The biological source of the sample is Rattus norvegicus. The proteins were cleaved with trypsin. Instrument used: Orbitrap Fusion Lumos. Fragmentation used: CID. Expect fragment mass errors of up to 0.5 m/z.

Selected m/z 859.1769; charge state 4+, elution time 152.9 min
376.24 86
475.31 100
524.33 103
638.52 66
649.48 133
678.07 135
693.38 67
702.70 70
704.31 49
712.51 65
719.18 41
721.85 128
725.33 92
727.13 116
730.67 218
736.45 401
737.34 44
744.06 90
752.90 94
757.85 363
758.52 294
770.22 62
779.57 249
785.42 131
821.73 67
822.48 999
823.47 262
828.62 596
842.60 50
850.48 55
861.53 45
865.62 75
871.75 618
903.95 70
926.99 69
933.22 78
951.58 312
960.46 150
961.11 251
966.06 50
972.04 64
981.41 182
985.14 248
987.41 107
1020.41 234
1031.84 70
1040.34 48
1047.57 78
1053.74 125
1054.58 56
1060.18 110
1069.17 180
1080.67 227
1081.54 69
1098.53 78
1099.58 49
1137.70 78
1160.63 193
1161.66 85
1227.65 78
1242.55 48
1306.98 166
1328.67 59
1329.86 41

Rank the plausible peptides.
(+229.16)-SSTNLEWLHGC(+57.02)PPPYHTFEEPSYVK(+229.16)
Probability: 99%

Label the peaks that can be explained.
{"475.31": "y2", "638.52": "y3", "725.33": "y4", "822.48": "y5", "951.58": "y6", "1080.67": "y7", "1227.65": "y8", "1328.67": "y9", "960.46": "y14++", "1069.17": "y16++", "1137.70": "y17++", "861.53": "b6", "1047.57": "b7", "524.33": "b7++", "1160.63": "b8", "649.48": "b9++", "678.07": "b10++", "757.85": "b11++", "985.14": "b15++", "1053.74": "b16++", "736.45": "b17+++", "785.42": "b18+++", "828.62": "b19+++", "1306.98": "b20++", "871.75": "b20+++", "987.41": "b23+++", "1020.41": "b24+++", "1060.18": "y16-H2O++", "376.24": "y1 or a2", "823.47": "y5 13C", "1081.54": "y7 13C", "1161.66": "b8 13C", "1329.86": "y9 13C"}

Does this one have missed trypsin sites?
No site was missed.

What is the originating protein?
Cytochrome c oxidase subunit 1 (Mt-co1, P05503), residues 488 to 512 (shared; other genes: 3).

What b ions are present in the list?
b6, b7, b8, b9, b10, b11, b15, b16, b17, b18, b19, b20, b23 and b24.